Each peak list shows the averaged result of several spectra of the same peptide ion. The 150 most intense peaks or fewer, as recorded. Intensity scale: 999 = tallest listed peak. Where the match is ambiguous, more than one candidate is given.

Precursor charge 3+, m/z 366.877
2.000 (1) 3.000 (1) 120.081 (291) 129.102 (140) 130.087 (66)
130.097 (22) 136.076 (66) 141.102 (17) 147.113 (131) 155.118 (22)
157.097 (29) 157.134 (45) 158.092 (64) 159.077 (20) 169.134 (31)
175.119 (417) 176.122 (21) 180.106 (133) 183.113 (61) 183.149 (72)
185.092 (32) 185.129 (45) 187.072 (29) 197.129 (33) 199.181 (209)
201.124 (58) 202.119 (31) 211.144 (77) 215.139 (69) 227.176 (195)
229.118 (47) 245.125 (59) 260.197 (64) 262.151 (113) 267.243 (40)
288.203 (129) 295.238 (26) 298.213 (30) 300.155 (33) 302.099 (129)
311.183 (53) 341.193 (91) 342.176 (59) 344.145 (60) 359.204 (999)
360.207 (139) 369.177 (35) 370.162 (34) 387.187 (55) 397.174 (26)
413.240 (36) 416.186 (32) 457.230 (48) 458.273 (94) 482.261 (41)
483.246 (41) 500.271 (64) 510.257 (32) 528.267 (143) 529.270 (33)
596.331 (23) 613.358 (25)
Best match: LLADDIVPSR (prob. 0.99)
Formula: C48H83N13O16
Explained intensity: 67%
Taxon: Escherichia coli
Order not fixed by the main ion series: none
Peak annotations: y1+ = 175.119, y2+ = 262.151, y3+ = 359.204, y3++ = 180.106, y4+ = 458.273, b2+ = 227.176, b3+ = 298.213, b4+ = 413.240, b5+ = 528.267, y1-NH3+ = 158.092, y2-NH3+ = 245.125, y3-H2O+ = 341.193, y3-NH3+ = 342.176, b5-H2O+ = 510.257, a2+ = 199.181, a5+ = 500.271, int(PS-CO) = 157.097, int(LA-CO) = 157.134, int(AD-CO) = 159.077, int(VP-CO) = 169.134, int(PS) = 185.092, int(LA) = 185.129, int(AD) = 187.072, int(VP) = 197.129, int(DI-CO) = 201.124, int(DI) = 229.118, int(LAD) = 300.155, int(ADD) = 302.099, int(DDI) = 344.145, y1+ isotope = 176.122, y3+ isotope = 360.207, b5+ isotope = 529.270

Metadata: The material is from Escherichia coli. Fragmentation was carried out by HCD.